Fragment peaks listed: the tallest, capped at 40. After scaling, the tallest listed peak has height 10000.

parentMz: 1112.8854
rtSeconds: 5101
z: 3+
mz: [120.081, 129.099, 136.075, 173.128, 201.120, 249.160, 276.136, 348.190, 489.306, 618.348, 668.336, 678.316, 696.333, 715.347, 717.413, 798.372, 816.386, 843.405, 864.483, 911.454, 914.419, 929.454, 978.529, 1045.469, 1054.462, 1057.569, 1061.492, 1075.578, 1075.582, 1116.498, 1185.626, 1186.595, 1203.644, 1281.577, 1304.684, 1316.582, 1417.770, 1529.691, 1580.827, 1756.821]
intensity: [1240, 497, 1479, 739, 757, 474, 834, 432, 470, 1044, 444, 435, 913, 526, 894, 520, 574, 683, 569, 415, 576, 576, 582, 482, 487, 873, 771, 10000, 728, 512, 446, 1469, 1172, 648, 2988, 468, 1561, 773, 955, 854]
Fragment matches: {"489.306": "y4", "618.348": "y5", "717.413": "y6", "864.483": "y7", "978.529": "y8", "1075.578": "y9", "1203.644": "y10", "1304.684": "y11", "1417.770": "y12", "1580.827": "y13", "201.120": "b2", "348.190": "b3", "696.333": "b6", "843.405": "b7", "1045.469": "b9", "1116.498": "b10", "1316.582": "b12", "1529.691": "b14", "1756.821": "b16", "1057.569": "y9-H2O", "1185.626": "y10-H2O", "1186.595": "y10-NH3", "678.316": "b6-H2O", "173.128": "a2", "668.336": "a6", "276.136": "internal-FQ", "120.081": "immonium F", "136.075": "immonium Y"}
First choice: SLFQGYFSDAAENVNLYLTQPNFVEQTLK
Conf.: high
Modifications: none
Precursor mass error: -0.2 ppm
Intensity explained: 83%
Bond coverage: 18 of 28
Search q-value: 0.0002
Order not fixed by the main ion series: S1-L2, Q4-Y6, S8-D9, A11-E12, N13-V14, N15-L16, Q26-K29

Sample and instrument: Peptides were generated by digestion with trypsin.